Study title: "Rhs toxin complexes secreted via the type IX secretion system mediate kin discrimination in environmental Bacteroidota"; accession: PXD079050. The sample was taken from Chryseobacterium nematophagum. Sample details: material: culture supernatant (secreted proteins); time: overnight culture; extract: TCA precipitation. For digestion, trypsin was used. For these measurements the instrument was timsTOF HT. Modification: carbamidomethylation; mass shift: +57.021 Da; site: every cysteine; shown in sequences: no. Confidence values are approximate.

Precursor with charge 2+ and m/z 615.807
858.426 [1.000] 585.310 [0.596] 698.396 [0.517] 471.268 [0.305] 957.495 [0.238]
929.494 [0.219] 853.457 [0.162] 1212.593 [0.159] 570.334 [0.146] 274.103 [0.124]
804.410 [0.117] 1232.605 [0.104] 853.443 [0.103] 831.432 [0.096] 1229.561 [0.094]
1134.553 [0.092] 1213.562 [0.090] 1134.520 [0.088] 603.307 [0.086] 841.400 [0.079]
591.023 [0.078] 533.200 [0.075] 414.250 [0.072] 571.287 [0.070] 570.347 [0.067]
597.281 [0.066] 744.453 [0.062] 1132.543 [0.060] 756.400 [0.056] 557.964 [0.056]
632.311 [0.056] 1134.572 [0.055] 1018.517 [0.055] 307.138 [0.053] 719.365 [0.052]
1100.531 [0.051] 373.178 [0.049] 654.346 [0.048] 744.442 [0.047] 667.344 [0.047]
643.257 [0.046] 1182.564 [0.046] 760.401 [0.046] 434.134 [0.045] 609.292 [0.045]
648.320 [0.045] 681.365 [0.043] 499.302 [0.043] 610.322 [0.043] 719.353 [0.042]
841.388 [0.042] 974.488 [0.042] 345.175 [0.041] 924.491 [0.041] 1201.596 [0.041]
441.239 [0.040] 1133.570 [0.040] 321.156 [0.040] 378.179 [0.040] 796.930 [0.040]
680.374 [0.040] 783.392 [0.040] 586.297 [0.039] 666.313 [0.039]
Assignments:
274.103  b3
414.250  y4
471.268  y5
533.200  b5
585.310  y6
681.365  y7-NH3
698.396  y7
841.400  y8-NH3
858.426  y8
957.495  y9
ID: SGEVCLNGPAAR
Match probability: 90%
Intensity explained: 46%
Cleavages seen: 6 of 11
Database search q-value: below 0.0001
Protein match: Aspartate 1-decarboxylase (panD, A0A3M7THE7)
Precursor neutral mass: 1229.599 Da